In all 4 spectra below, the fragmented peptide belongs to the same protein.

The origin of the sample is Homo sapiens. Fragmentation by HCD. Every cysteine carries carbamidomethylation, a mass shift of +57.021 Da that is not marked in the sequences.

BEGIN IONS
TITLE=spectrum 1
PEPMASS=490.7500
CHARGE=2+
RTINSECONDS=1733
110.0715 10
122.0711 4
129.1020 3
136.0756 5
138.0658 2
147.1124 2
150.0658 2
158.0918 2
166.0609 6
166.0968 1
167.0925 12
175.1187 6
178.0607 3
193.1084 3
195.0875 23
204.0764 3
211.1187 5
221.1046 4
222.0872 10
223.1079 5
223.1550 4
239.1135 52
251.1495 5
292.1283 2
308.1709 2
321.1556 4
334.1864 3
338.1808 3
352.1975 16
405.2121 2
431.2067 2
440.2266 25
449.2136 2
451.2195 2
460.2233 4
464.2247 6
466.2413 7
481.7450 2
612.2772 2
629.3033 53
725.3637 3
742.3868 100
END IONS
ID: THLYQYR
Confidence in the match: very strong
Identified fragments: 110.0715: imm H, 136.0756: imm Y, 158.0918: y(1)-NH3, 175.1187: y(1), 211.1187: a(2), 221.1046: b(2)-H2O, 223.1550: internal HL-CO, 239.1135: b(2), 251.1495: internal HL, 292.1283: internal YQ, 321.1556: y(2)-NH3, 334.1864: b(3)-H2O, 338.1808: y(2), 352.1975: b(3), 405.2121: internal LYQ, 440.2266: y(6)++, 449.2136: y(3)-NH3, 466.2413: y(3), 481.7450: precursor-H2O++, 612.2772: y(4)-NH3, 629.3033: y(4), 725.3637: y(5)-NH3, 742.3868: y(5)

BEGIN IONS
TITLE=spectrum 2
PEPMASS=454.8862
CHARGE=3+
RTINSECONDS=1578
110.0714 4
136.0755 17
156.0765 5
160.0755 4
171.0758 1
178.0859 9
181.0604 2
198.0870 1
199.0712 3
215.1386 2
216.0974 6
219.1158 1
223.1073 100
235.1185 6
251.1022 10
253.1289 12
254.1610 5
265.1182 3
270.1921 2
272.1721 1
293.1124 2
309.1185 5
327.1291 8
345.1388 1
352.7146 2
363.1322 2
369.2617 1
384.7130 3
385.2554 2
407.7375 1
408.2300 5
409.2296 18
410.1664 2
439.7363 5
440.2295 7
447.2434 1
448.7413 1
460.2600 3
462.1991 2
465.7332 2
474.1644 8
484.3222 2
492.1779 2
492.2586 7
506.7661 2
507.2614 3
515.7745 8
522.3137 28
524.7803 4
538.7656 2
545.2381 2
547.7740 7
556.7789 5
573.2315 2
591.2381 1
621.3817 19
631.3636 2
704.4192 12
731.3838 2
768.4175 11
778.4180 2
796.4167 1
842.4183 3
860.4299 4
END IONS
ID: SYESQM(ox)VIRPH
Confidence in the match: very strong
Identified fragments: 110.0714: imm H, 136.0755: imm Y, 156.0765: y(1), 198.0870: internal SQ-H2O, 216.0974: internal SQ, 223.1073: a(2), 235.1185: y(2)-H2O, 251.1022: b(2), 253.1289: y(2), 254.1610: internal RP, 265.1182: internal YE-CO, 270.1921: internal IR, 293.1124: internal YE, 327.1291: internal ESQ-H2O, 345.1388: internal ESQ, 352.7146: y(6)-CH4SO++, 363.1322: internal SQM(ox), 369.2617: internal VIR, 384.7130: y(6)++, 409.2296: y(3), 440.2295: y(7)-NH3++, 448.7413: y(7)++, 460.2600: y(8)-CH4SO++, 462.1991: internal SQM(ox)V, 492.1779: internal ESQM(ox), 492.2586: y(8)++, 522.3137: y(4), 524.7803: y(9)-CH4SO++, 547.7740: y(9)-H2O++, 556.7789: y(9)++, 621.3817: y(5), 704.4192: y(6)-CH4SO, 768.4175: y(6)

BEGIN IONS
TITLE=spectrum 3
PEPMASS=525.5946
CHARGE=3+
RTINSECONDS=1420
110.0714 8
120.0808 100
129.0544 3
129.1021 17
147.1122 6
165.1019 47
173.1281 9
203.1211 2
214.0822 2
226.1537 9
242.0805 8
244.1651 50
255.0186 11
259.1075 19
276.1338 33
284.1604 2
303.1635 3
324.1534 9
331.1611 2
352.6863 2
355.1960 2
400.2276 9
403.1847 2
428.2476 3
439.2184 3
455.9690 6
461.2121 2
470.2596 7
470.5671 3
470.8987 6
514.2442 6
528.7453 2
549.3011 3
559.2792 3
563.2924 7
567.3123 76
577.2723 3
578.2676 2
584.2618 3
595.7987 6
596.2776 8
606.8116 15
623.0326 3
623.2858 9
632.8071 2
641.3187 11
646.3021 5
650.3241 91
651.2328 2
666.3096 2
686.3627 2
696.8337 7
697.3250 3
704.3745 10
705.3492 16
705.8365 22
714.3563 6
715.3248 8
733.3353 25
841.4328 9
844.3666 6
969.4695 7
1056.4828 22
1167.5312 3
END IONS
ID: FQSSGVQHHPPEPK
Confidence in the match: very strong
Identified fragments: 110.0714: imm H, 120.0808: imm F, 129.1021: y(1)-H2O, 147.1122: y(1), 226.1537: y(2)-H2O, 244.1651: y(2), 259.1075: b(2)-NH3, 276.1338: b(2), 284.1604: y(5)++, 324.1534: internal PPE, 331.1611: internal SSGV, 352.6863: y(6)++, 355.1960: y(3)-H2O, 403.1847: internal QHH, 461.2121: internal HPPE, 470.2596: y(4), 549.3011: y(5)-H2O, 563.2924: y(10)++, 567.3123: y(5), 606.8116: y(11)++, 641.3187: y(12)-H2O++, 650.3241: y(12)++, 666.3096: b(12)++, 686.3627: y(6)-H2O, 704.3745: y(6), 705.3492: y(13)-H2O++, 705.8365: b(13)-H2O++, 714.3563: y(13)++, 841.4328: y(7)

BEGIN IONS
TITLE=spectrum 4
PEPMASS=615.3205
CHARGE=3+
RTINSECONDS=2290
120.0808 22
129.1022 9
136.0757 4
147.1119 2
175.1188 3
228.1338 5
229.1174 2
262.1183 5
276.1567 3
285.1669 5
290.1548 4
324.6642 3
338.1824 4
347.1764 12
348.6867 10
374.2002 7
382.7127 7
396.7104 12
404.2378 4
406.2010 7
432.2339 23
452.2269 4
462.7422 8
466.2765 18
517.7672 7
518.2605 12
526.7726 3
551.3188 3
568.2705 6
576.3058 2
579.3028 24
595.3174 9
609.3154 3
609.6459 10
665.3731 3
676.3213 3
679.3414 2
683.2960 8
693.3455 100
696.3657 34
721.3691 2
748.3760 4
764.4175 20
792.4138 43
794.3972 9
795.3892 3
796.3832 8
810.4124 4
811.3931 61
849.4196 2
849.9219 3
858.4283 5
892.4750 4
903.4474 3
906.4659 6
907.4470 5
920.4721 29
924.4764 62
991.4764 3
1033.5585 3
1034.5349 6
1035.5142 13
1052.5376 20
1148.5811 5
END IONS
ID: RQFFNVQLDTEYRK
Confidence in the match: very strong
Identified fragments: 120.0808: imm F, 129.1022: y(1)-H2O, 136.0757: imm Y, 147.1119: y(1), 228.1338: internal VQ, 229.1174: internal LD, 262.1183: internal FN, 285.1669: b(2), 290.1548: b(4)++, 347.1764: b(5)++, 348.6867: y(5)++, 396.7104: b(6)++, 404.2378: a(3), 406.2010: y(6)++, 432.2339: b(3), 452.2269: b(7)-NH3++, 462.7422: y(7)++, 466.2765: y(3), 517.7672: y(8)-H2O++, 518.2605: y(8)-NH3++, 526.7726: y(8)++, 576.3058: y(9)++, 579.3028: b(4), 595.3174: y(4), 609.3154: precursor-H2O+++, 609.6459: precursor-NH3+++, 676.3213: b(5)-NH3, 679.3414: y(5)-NH3, 693.3455: b(5), 696.3657: y(5), 764.4175: a(6), 792.4138: b(6), 811.3931: y(6), 849.4196: b(13)++, 849.9219: b(13)++ isotope, 892.4750: a(7), 903.4474: b(7)-NH3, 906.4659: y(7)-H2O, 907.4470: y(7)-NH3, 920.4721: b(7), 924.4764: y(7), 1033.5585: b(8), 1035.5142: y(8)-NH3, 1052.5376: y(8), 1148.5811: b(9)

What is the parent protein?
StAR-related lipid transfer protein 7, mitochondrial (STARD7, Q9NQZ5).

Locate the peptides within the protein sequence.
FQSSGVQHHPPEPK (112-125), THLYQYR (160-166), RQFFNVQLDTEYRK (177-190), SYESQMVIRPH (266-276).

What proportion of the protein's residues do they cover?
Sequence coverage: 46/370 residues, 12%.